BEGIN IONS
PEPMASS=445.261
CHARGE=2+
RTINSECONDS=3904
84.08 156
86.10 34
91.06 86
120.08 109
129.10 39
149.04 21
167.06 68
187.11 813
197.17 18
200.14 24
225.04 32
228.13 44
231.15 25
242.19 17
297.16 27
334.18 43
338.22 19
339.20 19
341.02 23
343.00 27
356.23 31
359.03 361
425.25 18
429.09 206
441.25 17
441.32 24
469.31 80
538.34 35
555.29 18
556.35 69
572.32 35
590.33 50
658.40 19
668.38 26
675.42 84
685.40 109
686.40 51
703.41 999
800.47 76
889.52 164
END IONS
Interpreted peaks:
| m/z | ion |
|---|---|
| 187.11 | y2 +PA |
| 334.18 | y3 +F |
| 242.19 | b2 +KL |
| 356.23 | b3 +N |
| 469.31 | b4 +I |
| 556.35 | b5 +S |
| 703.41 | b6 +F |
| 800.47 | b7 +P |
| 338.22 | b3-18 |
| 339.20 | b3-17 |
| 538.34 | b5-18 |
| 685.40 | b6-18 |
| 441.32 | a4 |
| 675.42 | a6 |
| 889.52 | prec |
| 200.14 | LN-28 internal |
| 228.13 | LN internal |
| 84.08 | immonium K-17 |
| 86.10 | immonium L/I |
| 120.08 | immonium F |
Matches: {"KLNISFPA": "99%"}
Modifications: none | Formula: C42H68N10O11 | Backbone bonds with an ion: 6 of 7 | Taxon: Homo sapiens

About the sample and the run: The sample originates from Homo sapiens. Sample conditions: run type: fraction series; strain: SK-N-MC expressing HLA-A*02:01; material: cells; health: Ewing sarcoma; treatment: untreated; extract: HLA class I peptides (bb7.2 immunoprecipitation); fraction: 3. The experiment did not involve protease digestion of the sample. The mass spectrometer was Orbitrap Fusion.